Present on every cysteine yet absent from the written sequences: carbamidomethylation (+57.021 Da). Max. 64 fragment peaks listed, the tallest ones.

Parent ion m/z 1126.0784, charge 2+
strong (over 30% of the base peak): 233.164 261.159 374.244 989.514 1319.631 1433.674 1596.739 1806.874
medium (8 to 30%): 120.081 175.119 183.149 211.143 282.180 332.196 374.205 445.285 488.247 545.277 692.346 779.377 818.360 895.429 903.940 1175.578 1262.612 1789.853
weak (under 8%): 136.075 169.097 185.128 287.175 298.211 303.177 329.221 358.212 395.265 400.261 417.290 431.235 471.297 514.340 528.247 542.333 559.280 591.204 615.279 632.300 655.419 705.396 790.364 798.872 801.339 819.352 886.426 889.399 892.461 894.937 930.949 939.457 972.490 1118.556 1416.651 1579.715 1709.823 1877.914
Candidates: {"IFLAPIYNGSGEPLSFNQQR": "99%"}
Elemental formula: C103H155N27O30; Theoretical neutral mass: 2250.1433 Da; Matched intensity: 93%; Backbone bonds with an ion: 18 of 19; Precursor neutral mass: 2250.142 Da
Peak annotations: 261.159: b2+, 989.514: y8+, 1806.874: y16+, 374.244: b3+, 1433.674: y13+, 1596.739: y14+, 233.164: a2+, 1319.631: y12+, 183.149: internal PI-CO, 779.377: y6+, 211.143: internal PI, 903.940: y16++, 1175.578: y10+, 545.277: y4+, 332.196: internal FLA, 1262.612: y11+, 692.346: y5+, 445.285: b4+, 895.429: y16-NH3++, 374.205: internal PIY, 175.119: y1+, 120.081: imm(F), 488.247: internal PIYN, 1789.853: y16-NH3+, 282.180: internal LAP, 542.333: b5+, 1118.556: y9+, 1877.914: y17+, 939.457: y17++, 1709.823: y15+, 303.177: y2+, 431.235: y3+, 972.490: y8-NH3+, 169.097: internal AP, 1579.715: y14-NH3+, 1416.651: y13-NH3+, 528.247: y4-NH3+, 790.364: y14-NH3++, 136.075: imm(Y), 514.340: a5+, 894.937: y16-H2O++, 185.128: internal LA, 892.461: y7+, 655.419: b6+, 930.949: y17-NH3++, 798.872: y14++, 395.265: internal LAPI, 632.300: internal PIYNGS

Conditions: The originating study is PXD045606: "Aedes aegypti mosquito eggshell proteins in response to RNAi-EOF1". Source organism: Aedes aegypti aegypti. Digestion of the proteins employed trypsin. MS/MS acquired on Q Exactive Plus.